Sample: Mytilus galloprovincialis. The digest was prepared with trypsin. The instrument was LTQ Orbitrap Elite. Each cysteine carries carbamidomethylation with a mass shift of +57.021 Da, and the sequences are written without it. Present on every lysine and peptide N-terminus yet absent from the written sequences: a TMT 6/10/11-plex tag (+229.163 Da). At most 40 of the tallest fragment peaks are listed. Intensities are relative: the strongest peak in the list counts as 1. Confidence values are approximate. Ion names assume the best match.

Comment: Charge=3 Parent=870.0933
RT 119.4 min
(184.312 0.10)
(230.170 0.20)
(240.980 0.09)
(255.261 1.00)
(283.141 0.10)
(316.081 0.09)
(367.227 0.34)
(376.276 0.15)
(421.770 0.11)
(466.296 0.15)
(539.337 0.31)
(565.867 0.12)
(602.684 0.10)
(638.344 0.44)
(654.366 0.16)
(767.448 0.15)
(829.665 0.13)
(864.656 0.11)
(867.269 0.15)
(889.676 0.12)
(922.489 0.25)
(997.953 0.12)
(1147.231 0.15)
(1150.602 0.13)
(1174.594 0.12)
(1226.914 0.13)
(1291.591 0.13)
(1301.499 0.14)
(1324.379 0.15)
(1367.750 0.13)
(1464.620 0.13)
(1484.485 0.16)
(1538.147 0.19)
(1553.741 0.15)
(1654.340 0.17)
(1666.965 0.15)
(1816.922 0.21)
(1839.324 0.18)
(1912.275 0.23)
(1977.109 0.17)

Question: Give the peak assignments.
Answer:
* 376.276 = y_1
* 539.337 = y_2
* 654.366 = y_3
* 767.448 = y_4
* 367.227 = b_1
* 466.296 = b_2
* 638.344 = b_4
* 922.489 = b_7
* 1150.602 = b_9
* 230.170 = cleaved tag

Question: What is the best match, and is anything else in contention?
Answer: HVGDLGNIDCDMNGNIDYK
Reliability: 99%

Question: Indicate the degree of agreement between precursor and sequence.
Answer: Error +4.5 ppm vs. calculated m/z 870.0894.

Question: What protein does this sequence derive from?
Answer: Superoxide dismutase, Cu-Zn family (MGAL_10B006249, A0A8B6H5V4), residues 235 to 253 (not unique: other genes encoding it, 1).

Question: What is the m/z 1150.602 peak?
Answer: m/z 1150.602 is assigned as b_9, that is, the first 9 residues (HVGDLGNID), charge 1+.